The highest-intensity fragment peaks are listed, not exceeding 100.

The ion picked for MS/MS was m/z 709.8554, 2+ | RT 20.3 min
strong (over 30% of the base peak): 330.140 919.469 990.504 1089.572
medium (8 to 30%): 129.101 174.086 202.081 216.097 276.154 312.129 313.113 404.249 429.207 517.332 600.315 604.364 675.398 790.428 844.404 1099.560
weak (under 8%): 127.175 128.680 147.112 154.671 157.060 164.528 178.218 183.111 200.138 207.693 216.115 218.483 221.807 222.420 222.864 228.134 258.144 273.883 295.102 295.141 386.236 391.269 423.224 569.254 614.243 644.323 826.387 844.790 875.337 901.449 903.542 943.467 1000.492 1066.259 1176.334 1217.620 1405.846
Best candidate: NSQVAEDASIKEK
Conf.: confident
Alternatives: none
Mods: none
Molecular formula: C58H99N17O24
Mass error: -6.1 ppm
Matched intensity: 73%
Species: Flavobacterium johnsoniae
Residues whose order the peaks leave open: N1-S2
What each peak is:
| m/z | ion |
|---|---|
| 129.101 | y(1)-H2O+ |
| 147.112 | y(1)+ |
| 174.086 | a(2)+ |
| 200.138 | int. QV-CO |
| 202.081 | b(2)+ |
| 216.097 | int. SQ |
| 228.134 | int. QV |
| 258.144 | y(2)-H2O+ |
| 276.154 | y(2)+ |
| 312.129 | b(3)-H2O+ |
| 313.113 | b(3)-NH3+ |
| 330.140 | b(3)+ |
| 386.236 | y(3)-H2O+ |
| 404.249 | y(3)+ |
| 429.207 | b(4)+ |
| 517.332 | y(4)+ |
| 600.315 | y(11)-H2O++ |
| 604.364 | y(5)+ |
| 644.323 | y(12)-NH3++ |
| 675.398 | y(6)+ |
| 790.428 | y(7)+ |
| 919.469 | y(8)+ |
| 990.504 | y(9)+ |
| 1089.572 | y(10)+ |
| 1217.620 | y(11)+ |

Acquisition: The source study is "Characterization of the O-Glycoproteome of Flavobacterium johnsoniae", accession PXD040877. Source organism: Flavobacterium johnsoniae UW101. Conditions of this sample: strain: UW101; material: soluble fraction; extract: SDS-PAGE gel bands, trypsin digest. Digested with trypsin. The instrument used was Orbitrap Fusion Lumos.